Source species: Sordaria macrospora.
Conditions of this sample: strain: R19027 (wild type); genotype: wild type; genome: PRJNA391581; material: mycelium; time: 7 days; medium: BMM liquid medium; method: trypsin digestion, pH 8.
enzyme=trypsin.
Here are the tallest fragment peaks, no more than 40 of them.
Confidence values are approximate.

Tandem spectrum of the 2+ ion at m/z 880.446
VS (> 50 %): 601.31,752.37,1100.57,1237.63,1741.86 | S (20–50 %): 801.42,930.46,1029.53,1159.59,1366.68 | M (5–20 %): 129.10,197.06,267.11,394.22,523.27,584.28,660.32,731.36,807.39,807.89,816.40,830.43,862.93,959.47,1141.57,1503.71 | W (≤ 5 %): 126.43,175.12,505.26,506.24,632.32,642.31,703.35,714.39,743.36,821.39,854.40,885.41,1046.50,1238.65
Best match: KQHEHAVESLPGGNTR
Certainty: confident, 99%
Calculated monoisotopic mass: 1758.8761 Da
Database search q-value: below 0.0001
Protein match: Glutamate-1-semialdehyde 2,1-aminomutase (SMACR_08629, A0A8S8ZKF8)
Organism: Sordaria macrospora
Peak annotations:
* 175.12 = y1
* 601.31 = y6
* 714.39 = y7
* 801.42 = y8
* 930.46 = y9
* 1029.53 = y10
* 1100.57 = y11
* 1237.63 = y12
* 1366.68 = y13
* 752.37 = y14++
* 816.40 = y15++
* 394.22 = b3
* 523.27 = b4
* 660.32 = b5
* 731.36 = b6
* 830.43 = b7
* 959.47 = b8
* 1046.50 = b9
* 1159.59 = b10
* 584.28 = y6-NH3
* 743.36 = y14-H2O++
* 807.39 = y15-H2O++
* 807.89 = y15-NH3++
* 505.26 = b4-H2O
* 506.24 = b4-NH3
* 642.31 = b5-H2O
* 1141.57 = b10-H2O
* 267.11 = int(HE)